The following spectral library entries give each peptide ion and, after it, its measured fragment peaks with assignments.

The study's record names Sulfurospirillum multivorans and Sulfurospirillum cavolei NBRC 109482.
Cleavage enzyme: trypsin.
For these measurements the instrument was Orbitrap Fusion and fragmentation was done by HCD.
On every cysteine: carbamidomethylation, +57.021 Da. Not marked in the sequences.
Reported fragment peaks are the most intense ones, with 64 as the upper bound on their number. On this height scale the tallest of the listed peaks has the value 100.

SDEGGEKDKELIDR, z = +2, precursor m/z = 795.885
129.102 : 12; 136.076 : 5;
147.113 : 5; 171.065 : 6;
173.452 : 100; 175.119 : 42 (y(1));
189.075 : 3; 190.875 : 3;
203.066 : 11 (b(2)); 216.098 : 3;
240.134 : 5; 290.146 : 8 (y(2));
332.109 : 6 (b(3)); 389.131 : 4 (b(4));
401.287 : 3; 403.230 : 8 (y(3));
508.791 : 5 (y(8)++); 516.315 : 15 (y(4));
536.272 : 6; 536.814 : 4;
573.314 : 4 (y(9)++); 575.195 : 5 (b(6));
601.823 : 10 (y(10)++); 626.747 : 3;
630.333 : 43 (y(11)++); 645.357 : 6 (y(5));
656.183 : 3; 665.431 : 6;
676.845 : 3; 681.430 : 3;
685.849 : 22 (y(12)-H2O++); 694.855 : 89 (y(12)++);
732.348 : 3; 734.747 : 3;
741.350 : 5; 743.853 : 4 (y(13)-NH3++);
745.854 : 3; 746.805 : 4;
747.370 : 7; 752.369 : 5 (y(13)++);
754.355 : 5; 763.363 : 5;
764.309 : 4; 765.872 : 5;
773.451 : 26 (y(6)); 778.361 : 3;
786.877 : 38 (p-H2O++); 792.159 : 4;
818.316 : 17 (b(8)); 888.479 : 28 (y(7));
946.413 : 4 (b(9)); 1005.521 : 4;
1016.574 : 19 (y(8)); 1075.454 : 5 (b(10));
1091.436 : 3; 1145.615 : 3 (y(9));
1188.542 : 5 (b(11)); 1202.637 : 4 (y(10));
1214.591 : 3; 1247.043 : 3;
1259.659 : 6 (y(11)); 1342.250 : 3;
1416.651 : 16 (b(13)); 1448.145 : 3
Assignment confidence: 0.99

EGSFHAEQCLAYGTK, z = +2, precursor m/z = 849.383
110.071 : 18 (imm H); 120.081 : 6 (imm F);
129.102 : 14 (y(1)-H2O); 130.086 : 6 (y(1)-NH3);
136.076 : 12 (imm Y); 147.113 : 17 (y(1));
209.103 : 6 (int. HA); 230.150 : 4 (y(2)-H2O);
248.160 : 15 (y(2)); 256.093 : 7 (b(3)-H2O);
274.103 : 7 (b(3)); 285.134 : 4 (int. FH);
305.182 : 37 (y(3)); 393.177 : 5 (int. AYGT);
402.246 : 4; 450.235 : 5 (y(4)-H2O);
468.245 : 42 (y(4)); 512.225 : 14;
523.704 : 7 (b(9)++); 530.236 : 18 (a(5));
539.283 : 21 (y(5)); 540.220 : 17 (b(5)-H2O);
558.231 : 28 (b(5)); 601.273 : 8 (a(6));
611.257 : 11 (b(6)-H2O); 629.268 : 20 (b(6));
639.301 : 49 (y(11)++); 652.367 : 8 (y(6));
712.836 : 10 (y(12)++); 725.868 : 25;
740.301 : 8 (b(7)-H2O); 748.862 : 6;
756.351 : 7 (y(13)++); 757.867 : 66;
758.311 : 12 (b(7)); 784.862 : 12 (y(14)++);
793.386 : 10; 810.357 : 4;
812.397 : 13 (y(7)); 817.929 : 10;
831.374 : 11; 831.872 : 14;
840.378 : 100 (p-H2O++); 866.412 : 7;
868.358 : 6 (b(8)-H2O); 886.370 : 8 (b(8));
930.410 : 12; 940.456 : 15 (y(8));
1028.390 : 6 (b(9)-H2O); 1029.480 : 4;
1046.400 : 10 (b(9)); 1051.490 : 4 (y(9)-H2O);
1066.535 : 5; 1069.499 : 37 (y(9));
1122.525 : 4 (y(10)-H2O); 1130.527 : 5;
1140.536 : 58 (y(10)); 1141.471 : 6 (b(10)-H2O);
1159.484 : 12 (b(10)); 1212.511 : 11 (b(11)-H2O);
1217.557 : 7; 1230.522 : 24 (b(11));
1277.595 : 18 (y(11)); 1393.585 : 8 (b(12))
Assignment confidence: 0.99

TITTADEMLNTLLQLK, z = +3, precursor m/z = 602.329
101.071 : 3 (imm Q); 104.053 : 6 (imm M);
120.081 : 5; 129.102 : 8 (y(1)-H2O);
130.086 : 7 (y(1)-NH3); 136.076 : 3;
143.118 : 4; 147.113 : 9 (y(1));
173.450 : 6; 173.455 : 10;
175.108 : 6 (int. TT-CO); 185.092 : 7 (int. TT-H2O);
187.071 : 3 (int. AD); 187.144 : 100 (a(2));
199.180 : 3; 203.103 : 8 (int. TT);
215.139 : 26 (b(2)); 216.098 : 4 (int. NT);
228.134 : 4 (int. LN); 242.150 : 7 (int. LQ);
245.077 : 6 (int. DE); 256.129 : 6;
260.197 : 12 (y(2)); 288.119 : 4 (int. TAD);
316.114 : 4 (int. ADE); 316.186 : 5 (b(3));
329.182 : 5 (int. LNT); 355.234 : 5 (int. LLQ);
370.245 : 6 (y(3)-H2O); 371.229 : 7 (y(3)-NH3);
376.117 : 4 (int. DEM); 388.255 : 12 (y(3));
389.167 : 7 (int. TTAD); 399.224 : 3 (b(4)-H2O);
406.256 : 4 (y(7)-H2O++); 417.162 : 3 (int. TADE);
442.266 : 3 (int. LNTL); 470.260 : 3 (b(5)-H2O);
482.188 : 3; 500.199 : 5;
501.340 : 31 (y(4)); 518.210 : 5;
613.229 : 3; 614.424 : 17 (y(5));
631.240 : 4; 696.320 : 5;
714.331 : 10 (b(7)-H2O); 715.472 : 22 (y(6));
732.342 : 7 (b(7)); 744.324 : 3;
762.335 : 3; 811.505 : 11 (y(7)-H2O);
812.486 : 10 (y(7)-NH3); 827.362 : 4;
829.515 : 38 (y(7)); 845.371 : 7 (b(8)-H2O);
863.382 : 4 (b(8)); 924.588 : 6 (y(8)-H2O);
925.573 : 7 (y(8)-NH3); 942.599 : 15 (y(8));
1056.621 : 3 (y(9)-NH3); 1073.641 : 6 (y(9));
1317.711 : 4 (y(11)); 1388.746 : 3 (y(12))
Assignment confidence: 0.99

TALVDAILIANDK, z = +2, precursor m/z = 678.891
110.071 : 12; 120.081 : 26;
129.102 : 30 (y(1)-H2O); 130.086 : 7 (y(1)-NH3);
136.076 : 49; 143.118 : 7;
145.097 : 41 (a(2)); 147.113 : 19 (y(1));
157.134 : 8 (int. AL-CO); 173.092 : 93 (b(2));
173.128 : 7; 173.454 : 17;
175.119 : 11; 180.102 : 9;
185.129 : 8 (int. AL); 185.165 : 26 (int. LV-CO);
187.144 : 19; 199.181 : 9 (int. IL-CO);
201.123 : 6; 213.160 : 12 (int. LV);
215.139 : 9; 216.098 : 6;
226.119 : 13; 227.175 : 6 (int. IL);
230.113 : 22; 235.144 : 10;
241.155 : 16; 262.140 : 9 (y(2));
286.140 : 6 (int. VDA); 286.176 : 78 (b(3));
300.155 : 15 (int. DAI); 328.187 : 12 (int. LVD);
357.249 : 9 (a(4)); 359.156 : 9 (y(3)-NH3);
376.183 : 25 (y(3)); 385.244 : 8 (b(4));
399.224 : 12 (int. ALVD); 413.239 : 20 (int. DAIL);
447.220 : 52 (y(4)); 472.240 : 6;
482.261 : 6 (b(5)-H2O); 512.308 : 10;
526.324 : 8; 543.314 : 14 (a(6));
553.298 : 6 (b(6)-H2O); 560.304 : 37 (y(5));
571.308 : 6 (b(6)); 591.288 : 11;
608.352 : 8; 625.392 : 7;
631.353 : 6; 673.389 : 50 (y(6));
786.473 : 28 (y(7)); 824.414 : 7;
857.510 : 26 (y(8)); 955.453 : 6;
956.456 : 12; 972.537 : 100 (y(9));
1013.571 : 9; 1071.605 : 57 (y(10));
1094.573 : 8; 1126.655 : 9;
1164.650 : 8; 1184.689 : 23 (y(11))
Assignment confidence: 0.99

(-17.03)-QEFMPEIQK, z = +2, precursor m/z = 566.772
103.054 : 4; 120.081 : 7 (imm F);
129.102 : 5 (y(1)-H2O); 130.086 : 3 (y(1)-NH3);
136.076 : 7; 146.064 : 3;
147.113 : 6 (y(1)); 173.129 : 4;
175.119 : 4; 183.149 : 3;
187.144 : 10; 191.085 : 6;
197.129 : 7; 199.108 : 2 (int. PE-CO);
201.069 : 2; 201.124 : 3;
203.118 : 4; 215.139 : 3;
219.080 : 6; 225.124 : 5;
227.103 : 10 (int. PE); 241.082 : 4 (b(2));
242.150 : 4 (int. IQ); 246.181 : 3;
251.121 : 5; 257.161 : 4 (y(2)-H2O);
258.145 : 7 (y(2)-NH3); 275.171 : 8 (y(2));
277.118 : 2 (int. EF); 307.679 : 6 (y(5)++);
314.154 : 3; 340.187 : 7 (int. PEI);
354.166 : 4; 357.177 : 2;
357.213 : 2; 360.156 : 11 (a(3));
388.151 : 43 (b(3)); 388.256 : 11 (y(3));
392.146 : 2; 395.204 : 9;
422.730 : 2; 440.250 : 2;
443.193 : 5; 450.235 : 2;
468.246 : 9 (int. PEIQ); 486.256 : 2;
517.299 : 4 (y(4)); 522.293 : 3;
551.295 : 9; 555.209 : 2;
596.341 : 2 (y(5)-H2O); 597.325 : 2 (y(5)-NH3);
614.352 : 100 (y(5)); 637.321 : 4;
648.311 : 3; 665.338 : 14;
745.393 : 7 (y(6)); 778.422 : 3;
800.384 : 13; 844.454 : 5;
892.462 : 2 (y(7)); 913.468 : 6;
1000.500 : 8; 1017.519 : 2
Assignment confidence: 0.99